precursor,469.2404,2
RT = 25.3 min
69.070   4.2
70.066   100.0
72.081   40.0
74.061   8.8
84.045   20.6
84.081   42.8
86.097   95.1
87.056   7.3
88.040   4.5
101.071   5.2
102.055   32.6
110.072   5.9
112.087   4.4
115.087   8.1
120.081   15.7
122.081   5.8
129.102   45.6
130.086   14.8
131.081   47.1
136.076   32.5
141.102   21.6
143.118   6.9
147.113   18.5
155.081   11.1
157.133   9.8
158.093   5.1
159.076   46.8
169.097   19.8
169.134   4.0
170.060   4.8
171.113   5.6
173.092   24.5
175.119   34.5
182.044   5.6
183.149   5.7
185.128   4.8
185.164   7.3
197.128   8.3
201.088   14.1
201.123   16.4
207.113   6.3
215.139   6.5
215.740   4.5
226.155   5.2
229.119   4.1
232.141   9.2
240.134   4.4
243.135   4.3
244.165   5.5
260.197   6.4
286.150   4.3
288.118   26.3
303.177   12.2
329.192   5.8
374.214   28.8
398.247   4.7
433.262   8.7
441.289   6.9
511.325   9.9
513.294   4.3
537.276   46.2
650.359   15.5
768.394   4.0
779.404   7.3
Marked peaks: 175.12 -> y1 | 232.14 -> y2 | 303.18 -> y3 | 374.21 -> y4 | 537.28 -> y5 | 650.36 -> y6 | 779.40 -> y7 | 159.08 -> b2 | 288.12 -> b3 | 158.09 -> y1-NH3 | 286.15 -> y3-NH3 | 131.08 -> a2 | 84.05 -> imm. E-H2O | 86.10 -> imm. L/I | 102.06 -> imm. E | 112.09 -> imm. R-NH3 | 136.08 -> imm. Y
Candidates: {"SAELYAAGR": "99%"}
Mods: none
Chemical formula: C40H64N12O14
Calculated monoisotopic mass: 936.4665 Da
Mass error: -0.3 ppm
Backbone bonds with an ion: 7 of 8
From protein: NADH dehydrogenase [ubiquinone] 1 alpha subcomplex subunit 8 (PANT1444_LOCUS5050, A0A7S0HH60)
Position in protein: 29-37
Residues the ladder does not order: S1-A2

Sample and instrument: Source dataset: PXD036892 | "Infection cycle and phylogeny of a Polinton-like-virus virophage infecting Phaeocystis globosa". Sample details: method: Q Exactive HF. Digestion of the proteins employed trypsin. Fragmented by HCD.